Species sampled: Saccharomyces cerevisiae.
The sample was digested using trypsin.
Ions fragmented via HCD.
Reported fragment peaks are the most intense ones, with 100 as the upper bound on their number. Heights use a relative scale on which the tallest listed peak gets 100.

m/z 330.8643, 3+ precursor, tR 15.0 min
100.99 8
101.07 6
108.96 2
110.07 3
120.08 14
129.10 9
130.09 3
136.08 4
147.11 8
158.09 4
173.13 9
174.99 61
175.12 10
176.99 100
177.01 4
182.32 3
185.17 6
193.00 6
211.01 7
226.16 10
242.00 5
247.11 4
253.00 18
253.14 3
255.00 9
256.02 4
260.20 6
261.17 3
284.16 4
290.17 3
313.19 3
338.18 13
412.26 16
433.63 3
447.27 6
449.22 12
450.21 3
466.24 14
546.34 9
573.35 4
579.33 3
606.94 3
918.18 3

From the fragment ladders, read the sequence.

A neutral mass of 989.571 Da follows from the precursor at m/z 330.8643 with charge 3+.

y ladder, read from the C-terminal end, beginning with water plus a proton (19.018):
y1 175.12: +156.10 = R
y2 338.18: +163.06 = Y
y3 466.24: +128.06 = Q
y4 579.33: +113.09 = L/I
Last y ion to MH+: 411.25 = residues left unassigned

In the b series, reading runs from the N-terminus and begins at a proton (1.007):
b2 226.16: +225.15 = maybe K + P; order not shown
b3 313.19: +87.03 = S
b4 412.26: +99.07 = V

Partial sequence: {225.15}SVLQYR. Any L could be I.

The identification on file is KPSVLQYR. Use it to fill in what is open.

- KP: calculated 225.148, observed 225.15
Calculated mass 989.566 Da; observed 989.571 Da.

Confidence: confident
Peaks accounted for:
m/z 175.12: y1
m/z 338.18: y2
m/z 466.24: y3
m/z 579.33: y4
m/z 290.17: y4 2+
m/z 226.16: b2
m/z 313.19: b3
m/z 412.26: b4
m/z 158.09: y1-NH3
m/z 449.22: y3-NH3
m/z 284.16: internal PSV
m/z 101.07: immonium Q
m/z 136.08: immonium Y